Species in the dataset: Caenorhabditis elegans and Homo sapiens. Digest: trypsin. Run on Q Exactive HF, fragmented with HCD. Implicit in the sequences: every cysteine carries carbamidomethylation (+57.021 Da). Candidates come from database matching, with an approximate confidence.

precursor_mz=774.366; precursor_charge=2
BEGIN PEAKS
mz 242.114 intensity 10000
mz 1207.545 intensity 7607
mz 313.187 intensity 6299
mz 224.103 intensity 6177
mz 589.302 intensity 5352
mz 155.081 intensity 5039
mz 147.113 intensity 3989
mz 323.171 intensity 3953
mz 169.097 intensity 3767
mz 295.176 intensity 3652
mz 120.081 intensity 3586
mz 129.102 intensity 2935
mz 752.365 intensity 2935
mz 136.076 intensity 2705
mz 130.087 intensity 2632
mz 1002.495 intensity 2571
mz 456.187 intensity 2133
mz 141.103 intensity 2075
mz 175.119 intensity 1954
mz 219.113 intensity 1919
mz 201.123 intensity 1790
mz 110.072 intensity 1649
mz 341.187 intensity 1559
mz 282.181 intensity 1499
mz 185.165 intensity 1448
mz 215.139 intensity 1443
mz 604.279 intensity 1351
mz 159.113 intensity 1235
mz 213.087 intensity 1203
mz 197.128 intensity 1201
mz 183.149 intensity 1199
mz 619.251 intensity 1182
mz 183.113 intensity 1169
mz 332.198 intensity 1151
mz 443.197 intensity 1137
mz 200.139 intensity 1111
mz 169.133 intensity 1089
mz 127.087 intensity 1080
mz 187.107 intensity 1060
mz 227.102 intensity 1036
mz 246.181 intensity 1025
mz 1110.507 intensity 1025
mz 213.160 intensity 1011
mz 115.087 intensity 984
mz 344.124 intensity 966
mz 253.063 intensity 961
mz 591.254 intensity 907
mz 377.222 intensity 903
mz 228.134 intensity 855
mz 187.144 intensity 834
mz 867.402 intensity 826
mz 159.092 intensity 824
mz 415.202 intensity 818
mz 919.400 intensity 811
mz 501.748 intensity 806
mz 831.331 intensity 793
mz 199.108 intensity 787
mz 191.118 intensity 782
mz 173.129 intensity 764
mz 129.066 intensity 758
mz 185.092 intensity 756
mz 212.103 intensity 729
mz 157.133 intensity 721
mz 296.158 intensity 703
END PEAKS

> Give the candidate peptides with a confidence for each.
PGSVPGWDYPDMVK
Assignment confidence: secure, 99%
Could also be: nothing close

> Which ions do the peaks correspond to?
y1 (147.11), y2 (246.18), y3 (377.22), y5 (589.30), y6 (752.37), y10 (1207.55), y10(2+) (604.28), b2 (155.08), b3 (242.11), y1-H2O (129.10), y1-NH3 (130.09), b3-H2O (224.10), b4-H2O (323.17), a2 (127.09), SV-CO internal (159.11), SV-H2O internal (169.10), VP-CO internal (169.13), PD-CO internal (185.09), SV internal (187.11), VP internal (197.13), PD internal (213.09), PDMV internal (443.20), PGWD internal (456.19), PGWDY internal (619.25), imm(Y) (136.08), imm(W) (159.09)

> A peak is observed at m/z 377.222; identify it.
The signal at m/z 377.222 is annotated y3: the last 3 residues (MVK), charge 1+.

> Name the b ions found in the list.
b2 and b3.